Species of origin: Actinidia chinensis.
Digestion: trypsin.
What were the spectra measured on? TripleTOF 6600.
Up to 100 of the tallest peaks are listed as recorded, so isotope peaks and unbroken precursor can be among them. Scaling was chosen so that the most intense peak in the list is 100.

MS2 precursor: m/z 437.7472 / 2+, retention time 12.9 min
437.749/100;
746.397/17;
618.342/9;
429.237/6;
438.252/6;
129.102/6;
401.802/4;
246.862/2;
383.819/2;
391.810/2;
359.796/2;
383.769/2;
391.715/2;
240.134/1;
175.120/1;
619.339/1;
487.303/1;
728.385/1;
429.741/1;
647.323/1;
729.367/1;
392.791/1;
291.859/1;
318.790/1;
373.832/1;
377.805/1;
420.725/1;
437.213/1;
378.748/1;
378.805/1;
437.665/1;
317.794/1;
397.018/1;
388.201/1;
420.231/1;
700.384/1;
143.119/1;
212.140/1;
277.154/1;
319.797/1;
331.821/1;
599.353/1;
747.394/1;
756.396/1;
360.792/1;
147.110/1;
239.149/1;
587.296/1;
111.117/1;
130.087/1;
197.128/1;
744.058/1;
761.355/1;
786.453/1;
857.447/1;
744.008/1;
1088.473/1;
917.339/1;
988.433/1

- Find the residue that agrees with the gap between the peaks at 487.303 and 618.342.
  It works out to 131.039, which fits methionine (M) (residue mass 131.040).

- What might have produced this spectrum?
  1) KQMAQIR [90%]

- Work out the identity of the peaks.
  437.75 (precursor^2) | 746.40 (y6) | 618.34 (y5) | 429.24 (precursor-NH3^2) | 438.25 (precursor^2 isotope) | 240.13 (b2-NH3) | 175.12 (y1) | 487.30 (y4) | 429.74 (precursor-NH3^2 isotope) | 729.37 (y6-NH3) | 388.20 (b3) | 700.38 (b6) | 747.39 (y6 isotope) | 239.15 (b2-H2O) | 587.30 (b5)

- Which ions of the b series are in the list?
  b3, b5 and b6.

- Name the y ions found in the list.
  y1, y4, y5 and y6.

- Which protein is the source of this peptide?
  Cell division cycle protein like (CEY00_Acc03186, A0A2R6RSC6), residues 215 to 221; number of other genes with the same peptide: 3.

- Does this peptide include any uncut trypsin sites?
  The sequence shows 1: after K1.